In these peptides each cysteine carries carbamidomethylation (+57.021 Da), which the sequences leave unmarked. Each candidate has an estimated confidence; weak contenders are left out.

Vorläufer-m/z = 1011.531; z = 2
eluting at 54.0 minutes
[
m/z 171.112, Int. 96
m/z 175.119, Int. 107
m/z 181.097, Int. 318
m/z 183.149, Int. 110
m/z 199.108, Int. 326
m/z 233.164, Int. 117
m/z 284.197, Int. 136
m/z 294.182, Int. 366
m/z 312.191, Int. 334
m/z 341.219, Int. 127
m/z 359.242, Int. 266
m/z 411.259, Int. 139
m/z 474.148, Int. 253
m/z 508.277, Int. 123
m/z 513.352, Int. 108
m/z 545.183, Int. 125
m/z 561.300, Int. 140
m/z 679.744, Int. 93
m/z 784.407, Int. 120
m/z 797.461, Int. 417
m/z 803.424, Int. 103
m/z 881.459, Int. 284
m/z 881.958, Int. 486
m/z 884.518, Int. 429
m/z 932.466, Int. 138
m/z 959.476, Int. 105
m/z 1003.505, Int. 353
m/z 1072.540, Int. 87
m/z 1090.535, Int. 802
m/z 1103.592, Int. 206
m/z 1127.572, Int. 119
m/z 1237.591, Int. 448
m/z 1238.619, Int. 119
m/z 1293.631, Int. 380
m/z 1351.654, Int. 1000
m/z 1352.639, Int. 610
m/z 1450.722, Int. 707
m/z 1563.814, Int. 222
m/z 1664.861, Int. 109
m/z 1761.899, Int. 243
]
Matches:
1) FIPTIVNFSAEEISDAIR, 0.99
Molecular formula: C92H144N22O29
Matched intensity: 67%
Bonds covered: 13 of 17
Protein: Cytoplasmic dynein 1 heavy chain 1 (DYNC1H1, Q14204)
Residues: 3347-3364
Species: Homo sapiens
Stretches of unproven order: F1-I2, E12-I13, S14-D15, A16-I17
Assigned peaks:
| m/z | ion |
|---|---|
| 171.112 | internal PT-CO |
| 175.119 | y1 |
| 181.097 | internal PT-H2O |
| 199.108 | internal PT |
| 233.164 | a2 |
| 294.182 | internal IPT-H2O |
| 312.191 | internal IPT |
| 359.242 | y3 |
| 411.259 | internal PTIV |
| 561.300 | y5 |
| 803.424 | y7 |
| 881.459 | y16++ |
| 881.958 | y16++ M+1 |
| 932.466 | y8 |
| 1003.505 | y9 |
| 1072.540 | y10-H2O |
| 1090.535 | y10 |
| 1237.591 | y11 |
| 1351.654 | y12 |
| 1450.722 | y13 |
| 1563.814 | y14 |
| 1664.861 | y15 |
| 1761.899 | y16 |

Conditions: Sample organism: Homo sapiens. Experimental condition: run type: fraction series; strain: MHCC97H; material: cells; health: hepatocellular carcinoma; method: Q Exactive, data-dependent LC-MS/MS; fraction: fraction 15. Peptides were fragmented with HCD.